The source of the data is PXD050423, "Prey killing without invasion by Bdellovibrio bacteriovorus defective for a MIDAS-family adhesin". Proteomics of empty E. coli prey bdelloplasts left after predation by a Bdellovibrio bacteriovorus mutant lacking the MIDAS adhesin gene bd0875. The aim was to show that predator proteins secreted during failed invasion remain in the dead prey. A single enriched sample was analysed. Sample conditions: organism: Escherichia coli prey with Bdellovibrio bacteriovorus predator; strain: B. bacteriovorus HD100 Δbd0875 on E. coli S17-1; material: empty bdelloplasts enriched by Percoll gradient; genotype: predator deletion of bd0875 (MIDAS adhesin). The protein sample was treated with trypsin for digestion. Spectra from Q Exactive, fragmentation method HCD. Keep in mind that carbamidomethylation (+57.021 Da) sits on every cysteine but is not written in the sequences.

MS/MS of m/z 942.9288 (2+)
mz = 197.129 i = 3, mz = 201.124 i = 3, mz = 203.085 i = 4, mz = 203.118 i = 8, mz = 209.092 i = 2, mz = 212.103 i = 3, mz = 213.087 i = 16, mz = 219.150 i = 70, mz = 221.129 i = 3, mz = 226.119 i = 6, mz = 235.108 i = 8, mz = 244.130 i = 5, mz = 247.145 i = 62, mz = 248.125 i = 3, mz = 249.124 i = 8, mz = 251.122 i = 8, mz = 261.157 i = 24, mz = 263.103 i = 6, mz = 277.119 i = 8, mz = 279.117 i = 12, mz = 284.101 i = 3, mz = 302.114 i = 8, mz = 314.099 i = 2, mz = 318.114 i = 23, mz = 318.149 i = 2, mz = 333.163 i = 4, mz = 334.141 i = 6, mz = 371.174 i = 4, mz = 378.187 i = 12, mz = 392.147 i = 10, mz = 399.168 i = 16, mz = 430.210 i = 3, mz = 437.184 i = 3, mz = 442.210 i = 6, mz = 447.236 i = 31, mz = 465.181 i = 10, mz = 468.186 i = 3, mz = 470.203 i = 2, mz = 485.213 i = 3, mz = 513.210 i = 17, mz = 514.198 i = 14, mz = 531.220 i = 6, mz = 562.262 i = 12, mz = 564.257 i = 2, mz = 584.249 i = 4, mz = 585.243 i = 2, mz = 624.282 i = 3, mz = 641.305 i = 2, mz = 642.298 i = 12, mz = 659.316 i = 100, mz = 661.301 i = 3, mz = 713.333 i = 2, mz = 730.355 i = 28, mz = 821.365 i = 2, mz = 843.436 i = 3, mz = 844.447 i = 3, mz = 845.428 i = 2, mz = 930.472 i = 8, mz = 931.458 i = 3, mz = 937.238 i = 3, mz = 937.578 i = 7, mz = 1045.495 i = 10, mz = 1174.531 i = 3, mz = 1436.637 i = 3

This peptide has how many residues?
A total of 16 residues.

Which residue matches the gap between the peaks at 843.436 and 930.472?
The residue matching the gap of 87.036 is serine (S), residue mass 87.032.

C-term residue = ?
Lysine, symbol K.

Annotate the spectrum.
261.157: y2
447.236: y3
562.262: y4
659.316: y5
730.355: y6
843.436: y7
930.472: y8
1045.495: y9
1174.531: y10
661.301: y11++
1436.637: y12
247.145: b2
378.187: b3
564.257: b5
244.130: y2-NH3
430.210: y3-NH3
641.305: y5-H2O
642.298: y5-NH3
713.333: y6-NH3
219.150: a2
201.124: int. SL
203.085: int. MA
213.087: int. PD
235.108: int. DF-CO
249.124: int. FE-CO
251.122: int. FM-CO
263.103: int. DF
277.119: int. FE
279.117: int. FM
302.114: int. DW
318.114: int. MAD
334.141: int. ADF
392.147: int. DFE
399.168: int. PDW
465.181: int. FMAD
470.203: int. APDW
513.210: int. PDWN

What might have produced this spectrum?
VFMADFEDSLAPDWNK
Conf.: 99%